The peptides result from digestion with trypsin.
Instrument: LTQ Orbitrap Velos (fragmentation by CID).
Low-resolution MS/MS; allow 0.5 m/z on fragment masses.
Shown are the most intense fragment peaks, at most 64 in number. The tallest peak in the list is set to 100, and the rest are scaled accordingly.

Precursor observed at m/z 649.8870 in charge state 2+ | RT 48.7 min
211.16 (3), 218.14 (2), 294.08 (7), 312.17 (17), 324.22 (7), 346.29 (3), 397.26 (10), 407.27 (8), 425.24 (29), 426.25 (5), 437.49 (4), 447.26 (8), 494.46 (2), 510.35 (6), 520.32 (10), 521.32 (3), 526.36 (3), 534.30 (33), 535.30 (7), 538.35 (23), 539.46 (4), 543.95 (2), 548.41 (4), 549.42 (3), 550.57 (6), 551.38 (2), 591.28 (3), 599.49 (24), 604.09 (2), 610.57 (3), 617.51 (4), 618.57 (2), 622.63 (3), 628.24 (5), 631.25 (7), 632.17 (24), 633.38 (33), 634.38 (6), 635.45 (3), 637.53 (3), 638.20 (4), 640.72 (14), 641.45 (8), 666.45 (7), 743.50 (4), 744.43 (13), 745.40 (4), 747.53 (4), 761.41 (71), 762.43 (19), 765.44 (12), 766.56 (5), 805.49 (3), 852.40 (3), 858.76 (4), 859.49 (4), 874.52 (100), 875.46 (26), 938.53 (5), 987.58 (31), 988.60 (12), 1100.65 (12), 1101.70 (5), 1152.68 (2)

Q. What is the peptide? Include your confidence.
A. TPLLIQVSTGAAK [99%]

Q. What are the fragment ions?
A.
218.14: y2+
294.08: b3-H2O+
312.17: b3+
346.29: y4+
397.26: a4+
407.27: b4-H2O+
425.24: b4+
426.25: b4+ 13C
447.26: y5+
494.46: y10++
510.35: a5+
520.32: b5-H2O+
534.30: y6+
535.30: y6+ 13C
538.35: b5+
539.46: b5+ 13C
599.49: y12++
633.38: y7+
634.38: y7+ 13C
640.72: precursor-H2O++
666.45: b6+
743.50: y8-H2O+
744.43: y8-NH3+
745.40: y8-NH3+ 13C
747.53: b7-H2O+
761.41: y8+
762.43: y8+ 13C
765.44: b7+
766.56: b7+ 13C
852.40: b8+
874.52: y9+
875.46: y9+ 13C
987.58: y10+
988.60: y10+ 13C
1100.65: y11+
1101.70: y11+ 13C
1152.68: b12+